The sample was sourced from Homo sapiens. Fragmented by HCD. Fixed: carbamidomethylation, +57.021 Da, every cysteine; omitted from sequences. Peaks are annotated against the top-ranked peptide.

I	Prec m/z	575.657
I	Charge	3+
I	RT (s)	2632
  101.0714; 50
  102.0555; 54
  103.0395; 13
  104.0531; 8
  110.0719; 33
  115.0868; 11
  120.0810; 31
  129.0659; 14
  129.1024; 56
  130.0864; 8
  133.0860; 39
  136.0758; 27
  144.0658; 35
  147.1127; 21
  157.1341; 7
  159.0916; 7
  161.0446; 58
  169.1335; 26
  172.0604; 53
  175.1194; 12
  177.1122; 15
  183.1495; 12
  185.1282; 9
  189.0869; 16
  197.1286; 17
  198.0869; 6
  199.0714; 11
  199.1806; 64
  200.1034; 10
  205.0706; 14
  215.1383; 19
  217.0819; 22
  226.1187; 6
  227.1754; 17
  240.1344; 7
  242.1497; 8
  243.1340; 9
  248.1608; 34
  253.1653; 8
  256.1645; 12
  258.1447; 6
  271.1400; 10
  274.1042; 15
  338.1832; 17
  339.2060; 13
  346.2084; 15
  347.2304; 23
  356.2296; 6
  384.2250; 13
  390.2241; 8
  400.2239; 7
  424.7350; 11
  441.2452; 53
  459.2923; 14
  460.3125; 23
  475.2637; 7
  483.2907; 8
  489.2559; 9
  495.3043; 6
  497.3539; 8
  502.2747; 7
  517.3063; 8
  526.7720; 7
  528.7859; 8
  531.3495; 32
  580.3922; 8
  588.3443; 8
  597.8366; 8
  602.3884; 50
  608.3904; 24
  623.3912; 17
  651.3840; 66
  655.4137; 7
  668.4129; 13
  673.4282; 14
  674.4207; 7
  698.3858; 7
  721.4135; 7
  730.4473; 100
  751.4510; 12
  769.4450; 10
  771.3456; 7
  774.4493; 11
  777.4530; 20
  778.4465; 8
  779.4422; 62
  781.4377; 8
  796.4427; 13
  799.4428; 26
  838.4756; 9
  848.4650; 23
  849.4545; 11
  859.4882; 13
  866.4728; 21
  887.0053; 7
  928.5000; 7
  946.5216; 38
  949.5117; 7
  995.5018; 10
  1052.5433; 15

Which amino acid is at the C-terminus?
Residue: lysine (K).

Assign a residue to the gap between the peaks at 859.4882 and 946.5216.
Taking the difference yields 87.0334, in agreement with serine (S), residue mass 87.0320.

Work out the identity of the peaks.
y1 +K (147.1127); y2 +T (248.1608); y3 +V (347.2304); y4 +L (460.3125); y5 +A (531.3495); y6 +A (602.3884); y7 +A (673.4282); y8 +G (730.4473); y9 +E (859.4882); y10 +S (946.5216); y15++ (777.4530); b1 +[Acetyl]-E (172.0604); b3 +LR (441.2452); b5 +PL (651.3840); b6 +Q (779.4422); b6++ (390.2241); b7 +S (866.4728); b9 +EG (1052.5433); b9++ (526.7720); y1-H2O (129.1024); y1-NH3 (130.0864); y7-H2O (655.4137); y11-H2O++ (528.7859); b7-H2O (848.4650); b7-NH3 (849.4545); b7-H2O++ (424.7350); b8-H2O++ (489.2559); a1 (144.0658); a5 (623.3912); a6 (751.4510); a7 (838.4756); int(GA) (129.0659); int(AL-CO) (157.1341); int(AL) (185.1282); int(SE-CO) (189.0869); int(SE-H2O) (199.0714); int(GAA) (200.1034); int(SE) (217.0819); int(LQ) (242.1497); int(AAL) (256.1645); int(GAAA) (271.1400); int(SEG) (274.1042); int(RPLQ) (495.3043); Imm-Q (101.0714); Imm-E (102.0555)

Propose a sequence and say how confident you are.
[Acetyl]-ELRPLQSEGAAALVTK 0.99

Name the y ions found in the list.
y1, y2, y3, y4, y5, y6, y7, y8, y9, y10 and y15.